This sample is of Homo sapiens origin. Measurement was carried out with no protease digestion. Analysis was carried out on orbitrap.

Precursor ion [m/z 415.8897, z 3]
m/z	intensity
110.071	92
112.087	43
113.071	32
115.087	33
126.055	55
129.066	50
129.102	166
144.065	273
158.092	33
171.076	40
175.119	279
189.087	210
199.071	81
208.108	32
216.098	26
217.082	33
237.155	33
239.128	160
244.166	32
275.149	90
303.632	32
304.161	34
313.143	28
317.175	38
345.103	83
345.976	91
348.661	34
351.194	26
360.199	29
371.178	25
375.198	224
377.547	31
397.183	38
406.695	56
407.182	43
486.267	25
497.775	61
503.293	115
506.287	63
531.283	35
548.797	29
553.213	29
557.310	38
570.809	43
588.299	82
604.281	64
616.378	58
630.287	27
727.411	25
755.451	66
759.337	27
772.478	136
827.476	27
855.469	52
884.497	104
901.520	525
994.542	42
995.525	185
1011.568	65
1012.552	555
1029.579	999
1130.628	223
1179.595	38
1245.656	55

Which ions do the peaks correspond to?
175.119: y1, 304.161: y2, 375.198: y3, 503.293: y4, 616.378: y5, 772.478: y6, 901.520: y7, 1029.579: y8, 1130.628: y9, 377.547: y9^3+, 217.082: b2, 630.287: b5, 158.092: y1-NH3, 486.267: y4-NH3, 755.451: y6-NH3, 884.497: y7-NH3, 1011.568: y8-H2O, 1012.552: y8-NH3, 506.287: y8-H2O^2+, 557.310: y9-NH3^2+, 199.071: b2-H2O, 189.087: a2, 1245.656: precursor, 112.087: immonium R-NH3

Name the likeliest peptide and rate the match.
DTQERIKAER
Assignment confidence: 0.85
Could also be: ESQERIKAER (confidence 0.15)
More than one sequence is compatible with the scan.